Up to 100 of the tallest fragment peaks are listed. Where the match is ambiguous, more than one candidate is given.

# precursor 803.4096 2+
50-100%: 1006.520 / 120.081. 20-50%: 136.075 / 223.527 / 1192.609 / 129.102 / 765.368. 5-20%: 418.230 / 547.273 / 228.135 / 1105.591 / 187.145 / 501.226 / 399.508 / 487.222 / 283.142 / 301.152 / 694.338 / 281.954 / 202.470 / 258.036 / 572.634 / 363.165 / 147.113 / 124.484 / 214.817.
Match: ADINSVLQAFEGVDK (99%)
Elemental formula: C70H112N18O25 | Theoretical neutral mass: 1604.8046 Da | Precursor error: +0.0 ppm | Backbone bonds with an ion: 8 of 14 | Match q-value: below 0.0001 | Source protein: Isoleucine--tRNA ligase (ileS, A0A060HNV1) | Location: 920-934 | Precursor neutral mass: 1604.805 Da | Order taken from the database: A1-N4, L7-Q8, G12-D14
Ions assigned: 1006.52: y9 | 120.08: F immonium | 1192.61: y11 | 129.10: y1-H2O | 765.37: y7 | 418.23: y4 | 547.27: y5 | 228.14: int(IN) | 1105.59: y10 | 501.23: b5 | 283.14: int(NSV-H2O) | 301.15: int(NSV) | 694.34: y6 | 147.11: y1

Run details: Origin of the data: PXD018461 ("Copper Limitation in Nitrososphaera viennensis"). The biological source of the sample is Nitrososphaera viennensis EN76. The sample: strain: EN76; material: cells; treatment: copper limitation (TETA chelator); time: 13 days; extract: TRIzol protein extract. The protease used was trypsin. Data acquired on Q Exactive Plus. The software merged each recognised isotope cluster into one peak at charge 1.